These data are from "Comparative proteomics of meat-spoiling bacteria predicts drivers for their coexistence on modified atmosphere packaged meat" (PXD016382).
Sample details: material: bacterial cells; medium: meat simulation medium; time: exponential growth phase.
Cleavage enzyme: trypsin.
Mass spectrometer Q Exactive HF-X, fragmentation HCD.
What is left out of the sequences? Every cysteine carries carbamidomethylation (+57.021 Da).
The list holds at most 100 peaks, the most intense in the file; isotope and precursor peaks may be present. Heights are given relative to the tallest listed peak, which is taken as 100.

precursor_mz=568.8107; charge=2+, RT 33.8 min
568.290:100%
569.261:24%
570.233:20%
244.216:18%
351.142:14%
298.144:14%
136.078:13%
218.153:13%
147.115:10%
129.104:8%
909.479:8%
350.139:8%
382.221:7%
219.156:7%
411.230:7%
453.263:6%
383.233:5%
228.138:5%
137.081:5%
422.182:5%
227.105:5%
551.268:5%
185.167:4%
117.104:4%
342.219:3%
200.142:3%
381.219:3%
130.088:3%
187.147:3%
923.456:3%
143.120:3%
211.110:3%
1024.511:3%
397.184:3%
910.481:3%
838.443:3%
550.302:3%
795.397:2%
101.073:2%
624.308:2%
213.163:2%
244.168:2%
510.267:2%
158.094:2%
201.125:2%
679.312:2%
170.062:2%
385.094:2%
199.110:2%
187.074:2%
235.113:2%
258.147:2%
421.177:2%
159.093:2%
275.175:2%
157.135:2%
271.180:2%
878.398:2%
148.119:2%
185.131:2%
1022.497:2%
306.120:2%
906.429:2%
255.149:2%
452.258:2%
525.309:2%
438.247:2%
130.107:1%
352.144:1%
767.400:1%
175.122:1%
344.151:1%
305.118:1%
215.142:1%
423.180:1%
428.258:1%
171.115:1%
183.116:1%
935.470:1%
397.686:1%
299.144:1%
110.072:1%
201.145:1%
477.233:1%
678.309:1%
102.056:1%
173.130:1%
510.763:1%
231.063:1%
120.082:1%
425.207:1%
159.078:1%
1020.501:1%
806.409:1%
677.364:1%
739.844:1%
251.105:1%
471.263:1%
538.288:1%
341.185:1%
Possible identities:
- VQAANELTYK (99%)
Modified residues: none; Formula: C50H81N13O17; Calculated monoisotopic mass: 1135.5873 Da; Mass error: +17.1 ppm; Matched intensity: 18%; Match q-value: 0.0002; Protein match: Uncharacterized protein (RAK27_02675, A0AAW9JQF5); Protein positions: 214-223; Protein's organism: Carnobacterium maltaromaticum; Order not shown by the fragments: V1-Q2, N5-L7, T8-Y9
Peak annotations:
101.073,Imm-Q
102.056,Imm-E
129.104,y1-H2O
130.088,y1-NH3
130.107,y1-H2O+i
136.078,Imm-Y
147.115,y1
148.119,y1+i
200.142,a2
211.110,b2-NH3
228.138,b2
271.180,a3
411.230,y3
510.267,y9-H2O²⁺
510.763,y9-H2O²⁺+i
767.400,y6
838.443,y7
909.479,y8
910.481,y8+i
Probable co-eluting peptide: ITQEQLYDK/2 at m/z 569.30, with b2 215.142, y3 425.207, y6 795.397, y7 923.456, y8 1024.511